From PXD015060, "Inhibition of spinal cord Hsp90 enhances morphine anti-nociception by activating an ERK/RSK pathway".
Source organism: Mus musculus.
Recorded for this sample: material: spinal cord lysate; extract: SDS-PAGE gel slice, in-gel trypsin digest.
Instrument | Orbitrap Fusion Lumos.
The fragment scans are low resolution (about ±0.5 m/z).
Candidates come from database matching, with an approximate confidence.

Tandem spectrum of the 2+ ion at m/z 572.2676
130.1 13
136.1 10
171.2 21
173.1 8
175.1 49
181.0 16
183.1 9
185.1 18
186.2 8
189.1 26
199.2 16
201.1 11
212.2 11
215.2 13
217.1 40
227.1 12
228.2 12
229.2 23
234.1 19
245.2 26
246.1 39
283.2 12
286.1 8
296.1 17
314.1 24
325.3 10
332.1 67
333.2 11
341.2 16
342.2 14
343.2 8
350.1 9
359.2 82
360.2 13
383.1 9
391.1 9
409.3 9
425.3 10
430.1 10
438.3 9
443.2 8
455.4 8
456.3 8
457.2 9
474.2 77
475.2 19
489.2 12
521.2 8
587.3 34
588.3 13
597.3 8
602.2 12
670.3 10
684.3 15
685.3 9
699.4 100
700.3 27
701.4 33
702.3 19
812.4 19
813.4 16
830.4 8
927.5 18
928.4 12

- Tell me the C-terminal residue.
  Arginine, written R.

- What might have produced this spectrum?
  - (-17.03)-QSDENLDLAR (high)

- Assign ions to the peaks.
  359.2: y3 | 474.2: y4 | 175.1: y1 | 246.1: y2 | 587.3: y5 | 701.4: y6 | 314.1: b3 | 229.2: y2-NH3 | 812.4: y7-H2O | 702.3: y6+i | 475.2: y4+i | 927.5: y8-H2O | 296.1: b3-H2O | 181.0: b2-H2O | 341.2: y3-H2O | 199.2: b2 | 684.3: y6-NH3 | 588.3: y5+i | 360.2: y3+i | 670.3: b6 | 685.3: y6-NH3+i | 286.1: a3 | 443.2: b4 | 830.4: y7

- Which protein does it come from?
  Lon protease homolog, mitochondrial (Lonp1, Q8CGK3), residues 462 to 471.

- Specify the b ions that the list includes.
  b2, b3, b4 and b6.

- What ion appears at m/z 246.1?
  Ion: y2. m/z: 246.1. Corresponds to the last 2 residues (AR), charge 1+.